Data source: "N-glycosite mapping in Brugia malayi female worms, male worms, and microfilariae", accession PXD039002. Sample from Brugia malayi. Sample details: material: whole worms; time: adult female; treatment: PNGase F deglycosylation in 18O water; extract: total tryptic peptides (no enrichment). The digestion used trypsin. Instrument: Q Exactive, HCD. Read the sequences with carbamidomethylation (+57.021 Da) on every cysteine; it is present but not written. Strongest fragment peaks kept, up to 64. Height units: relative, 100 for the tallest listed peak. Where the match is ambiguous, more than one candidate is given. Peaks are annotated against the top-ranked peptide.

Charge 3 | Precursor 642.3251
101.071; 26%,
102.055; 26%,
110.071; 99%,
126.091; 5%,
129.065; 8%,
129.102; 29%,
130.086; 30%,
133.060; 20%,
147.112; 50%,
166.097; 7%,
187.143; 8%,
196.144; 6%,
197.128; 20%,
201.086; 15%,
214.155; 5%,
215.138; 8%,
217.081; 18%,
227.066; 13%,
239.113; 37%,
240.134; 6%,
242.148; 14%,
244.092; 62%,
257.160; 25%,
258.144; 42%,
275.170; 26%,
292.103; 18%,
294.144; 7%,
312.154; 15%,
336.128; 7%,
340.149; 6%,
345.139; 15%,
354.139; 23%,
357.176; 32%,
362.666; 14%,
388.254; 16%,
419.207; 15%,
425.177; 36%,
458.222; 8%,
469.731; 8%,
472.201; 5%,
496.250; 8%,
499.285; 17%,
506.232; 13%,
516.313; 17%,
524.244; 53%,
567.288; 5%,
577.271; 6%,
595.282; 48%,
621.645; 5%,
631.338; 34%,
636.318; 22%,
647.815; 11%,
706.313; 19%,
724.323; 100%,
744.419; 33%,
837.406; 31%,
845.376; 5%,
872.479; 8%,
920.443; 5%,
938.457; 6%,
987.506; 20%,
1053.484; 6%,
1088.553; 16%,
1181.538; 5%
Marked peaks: 147.112 [y1+] | 275.170 [y2+] | 388.254 [y3+] | 516.313 [y4+] | 631.338 [y5+] | 744.419 [y6+] | 872.479 [y7+] | 987.506 [y8+] | 1088.553 [y9+] | 239.113 [b2+] | 354.139 [b3+] | 425.177 [b4+] | 524.244 [b5+] | 595.282 [b6+] | 724.323 [b7+] | 362.666 [b7++] | 837.406 [b8+] | 419.207 [b8++] | 938.457 [b9+] | 469.731 [b9++] | 1053.484 [b10+] | 1181.538 [b11+] | 647.815 [b12++] | 129.102 [y1-H2O+] | 130.086 [y1-NH3+] | 257.160 [y2-H2O+] | 258.144 [y2-NH3+] | 499.285 [y4-NH3+] | 336.128 [b3-H2O+] | 506.232 [b5-H2O+] | 577.271 [b6-H2O+] | 706.313 [b7-H2O+] | 920.443 [b9-H2O+] | 496.250 [a5+] | 567.288 [a6+] | 636.318 [p-H2O+++] | 187.143 [LT-CO internal] | 197.128 [LT-H2O internal] | 201.086 [AE internal] | 214.155 [QL-CO internal] | 215.138 [LT internal] | 217.081 [TD internal] | 242.148 [QL internal] | 244.092 [DQ internal] | 345.139 [TDQ internal] | 357.176 [DQL internal] | 458.222 [LTDQ internal] | 472.201 [DQLD internal] | 101.071 [imm Q] | 102.055 [imm E] | 110.071 [imm H]
Proposed peptide: HTDAVAELTDQLDQIQK [almost certain]
Formula: C81H133N23O31 | Monoisotopic mass: 1923.9538 Da | Precursor mass error: -0.2 ppm | Explained intensity: 91% | Cleavages seen: 15 of 16 | Precursor neutral mass: 1923.953 Da